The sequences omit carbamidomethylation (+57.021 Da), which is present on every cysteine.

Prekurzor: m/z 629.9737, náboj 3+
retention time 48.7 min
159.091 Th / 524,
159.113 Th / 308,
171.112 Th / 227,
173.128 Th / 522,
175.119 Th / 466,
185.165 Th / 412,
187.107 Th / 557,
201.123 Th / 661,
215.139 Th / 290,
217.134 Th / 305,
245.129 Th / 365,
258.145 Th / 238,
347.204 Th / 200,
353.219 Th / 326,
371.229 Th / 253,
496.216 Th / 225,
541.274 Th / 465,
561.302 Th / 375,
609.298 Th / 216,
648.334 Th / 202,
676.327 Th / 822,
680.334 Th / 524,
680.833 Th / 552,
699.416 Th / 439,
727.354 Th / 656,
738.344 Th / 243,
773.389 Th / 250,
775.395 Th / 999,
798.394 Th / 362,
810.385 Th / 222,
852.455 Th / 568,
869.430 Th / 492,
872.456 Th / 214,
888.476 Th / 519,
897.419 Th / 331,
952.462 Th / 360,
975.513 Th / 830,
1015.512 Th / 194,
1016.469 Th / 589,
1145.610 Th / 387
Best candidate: ISVNDPFVM[Oxidation]AAWGEAHK (0.99)
Modifications: oxidation on M9
Monoisotopic mass: 1886.8985 Da
Explained intensity: 39%
Backbone bonds with an ion: 8 of 16
Neutral mass: 1886.899 Da
Order not shown by the fragments: I1-S2, V3-D5, P6-F7, G13-K17
Ions assigned: 541.274 [y5], 727.354 [y6], 798.394 [y7], 869.430 [y8], 1016.469 [y9], 680.334 [y12^2], 201.123 [b2], 773.389 [b7], 872.456 [b8], 952.462 [y9-CH4SO], 648.334 [y12-CH4SO^2], 609.298 [b6-NH3], 173.128 [a2], 159.091 [imm(W)], 680.833 [y12^2 M+1]

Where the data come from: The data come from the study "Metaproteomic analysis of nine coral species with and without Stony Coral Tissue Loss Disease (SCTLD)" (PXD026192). Sample conditions: organism: Meandrina meandrites; material: coral nubbin (tissue with skeleton). Proteins were cut into peptides with trypsin. Measured on Orbitrap Fusion Lumos.